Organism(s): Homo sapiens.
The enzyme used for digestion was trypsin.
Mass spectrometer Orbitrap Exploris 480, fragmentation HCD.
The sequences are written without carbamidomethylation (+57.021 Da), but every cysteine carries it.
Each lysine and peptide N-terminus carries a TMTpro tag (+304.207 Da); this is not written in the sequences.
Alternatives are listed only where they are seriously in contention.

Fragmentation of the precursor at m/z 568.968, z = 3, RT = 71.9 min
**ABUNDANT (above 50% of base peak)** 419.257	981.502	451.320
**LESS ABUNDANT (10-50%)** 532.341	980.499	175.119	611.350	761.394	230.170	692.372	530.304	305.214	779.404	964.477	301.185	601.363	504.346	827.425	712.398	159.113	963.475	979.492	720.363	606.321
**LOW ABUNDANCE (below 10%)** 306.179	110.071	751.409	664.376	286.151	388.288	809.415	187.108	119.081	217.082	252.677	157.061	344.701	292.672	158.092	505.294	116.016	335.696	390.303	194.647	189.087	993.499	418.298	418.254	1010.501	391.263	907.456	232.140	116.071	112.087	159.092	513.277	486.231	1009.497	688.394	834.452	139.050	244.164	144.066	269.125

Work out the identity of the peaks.
159.113 int SV-CO | 187.108 int SV | 189.087 int DT-CO | 217.082 int DT | 305.214 intact tag | 306.179 y2(2+) | 391.263 a1 | 419.257 b1 | 451.320 y1 | 504.346 a2 | 532.341 b2 | 611.350 y2 | 664.376 a3 | 692.372 b3 | 712.398 y3 | 751.409 a4 | 761.394 b4-H2O | 779.404 b4 | 809.415 y4-H2O | 827.425 y4 | 993.499 b6

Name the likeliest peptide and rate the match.
NICSVDTCK, probability 0.99

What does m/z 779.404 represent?
That peak, m/z 779.404, is b4: the first 4 residues (NICS), charge 1+.

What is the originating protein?
Nuclease EXOG, mitochondrial (EXOG, Q9Y2C4), residues 292 to 300.

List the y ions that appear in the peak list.
y1, y2, y3 and y4.

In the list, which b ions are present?
b1, b2, b3, b4 and b6.